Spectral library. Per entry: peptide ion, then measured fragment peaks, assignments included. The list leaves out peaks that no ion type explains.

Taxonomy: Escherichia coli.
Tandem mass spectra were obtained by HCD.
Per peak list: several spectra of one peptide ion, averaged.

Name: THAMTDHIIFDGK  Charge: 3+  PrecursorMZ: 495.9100
104.05	12	Imm-M
110.07	100	Imm-H
120.08	27	Imm-F
129.10	69	y1-H2O+
130.09	21	y1-NH3+
147.11	30	y1+
186.12	13	y2-H2O+
187.11	11	y2-NH3+
204.13	57	y2+
239.11	42	b2+
310.15	11	b3+
319.16	13	y3+
397.67	23	b7++
454.21	8	b8++
466.23	15	y4+
579.32	22	y5+
624.31	11	y11++
657.27	15	b6+
692.39	11	y6+
How sure: 99%

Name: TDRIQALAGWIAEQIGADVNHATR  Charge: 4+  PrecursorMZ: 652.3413
201.09	30	internal-AE
216.11	19	internal-GW-CO
230.12	88	internal-EQ-CO
240.10	20	internal-EQ-H2O
244.11	32	internal-GW
258.11	29	internal-EQ
276.17	16	y2+
315.15	17	internal-AGW
347.21	23	y3+
470.74	63	y9++
484.27	25	y4+
527.28	44	y10++
556.80	18	b10++
582.30	27	y11-H2O++
582.80	54	y11-NH3++
591.31	19	y11++
598.31	41	y5+
614.33	21	b5+
646.82	25	y12-H2O++
655.83	24	y12++
657.37	19	a6+
685.37	69	b6+
691.35	81	y13++
697.38	48	y6+
747.89	28	y14++
812.40	49	y7+
883.44	36	y8+
1084.59	32	a10+
1112.59	100	b10+
1381.69	17	y13+
How sure: 99%

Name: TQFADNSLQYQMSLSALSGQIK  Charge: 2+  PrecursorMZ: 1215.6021
120.08	12	Imm-F
129.10	9	y1-H2O+
130.09	6	y1-NH3+
136.08	7	Imm-Y
147.11	11	y1+
186.09	8	internal-GQ
202.08	5	internal-NS
202.12	5	a2+
212.10	8	b2-H2O+
219.11	8	internal-FA
230.11	100	b2+
260.20	16	y2+
273.12	14	internal-SGQ
299.10	5	internal-DNS-H2O
317.11	6	internal-DNS
334.14	8	internal-FAD
359.17	5	b3-H2O+
370.25	4	y3-H2O+
371.23	5	y3-NH3+
377.18	38	b3+
388.26	5	y3+
420.19	5	internal-QYQ
445.28	32	y4+
448.18	5	internal-FADN
448.22	6	b4+
532.31	65	y5+
545.24	6	b5-H2O+
563.25	12	b5+
645.39	33	y6+
660.27	9	b6-NH3+
677.29	5	b6+
716.43	25	y7+
746.31	8	b7-H2O+
747.30	10	b7-NH3+
764.32	10	b7+
803.47	52	y8+
859.40	7	b8-H2O+
860.38	9	b8-NH3+
877.41	7	b8+
916.55	18	y9+
1003.58	44	y10+
1134.63	36	y11+
1245.66	14	y12-NH3+
1262.68	29	y12+
1425.74	45	y13+
1536.78	15	y14-NH3+
1553.80	22	y14+
1666.88	12	y15+
1753.92	10	y16+
1867.95	5	y17+
How sure: 99%

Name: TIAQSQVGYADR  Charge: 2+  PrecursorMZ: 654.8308
101.07	12	Imm-Q
136.08	62	Imm-Y
175.12	26	y1+
185.13	1	internal-IA
187.14	100	a2+
200.10	13	internal-AQ
215.14	34	b2+
268.17	2	b3-H2O+
269.12	2	internal-AQS-H2O
273.12	5	y2-NH3+
286.18	6	b3+
287.14	3	internal-AQS
290.15	3	y2+
344.16	3	y3-NH3+
361.18	6	y3+
503.24	2	y9-H2O++
524.25	4	y4+
581.27	28	y5+
680.34	15	y6+
791.37	3	y7-NH3+
808.39	10	y7+
895.43	35	y8+
1006.46	5	y9-NH3+
1023.49	11	y9+
1076.51	2	y10-H2O+
1077.50	3	y10-NH3+
1094.52	35	y10+
How sure: 99%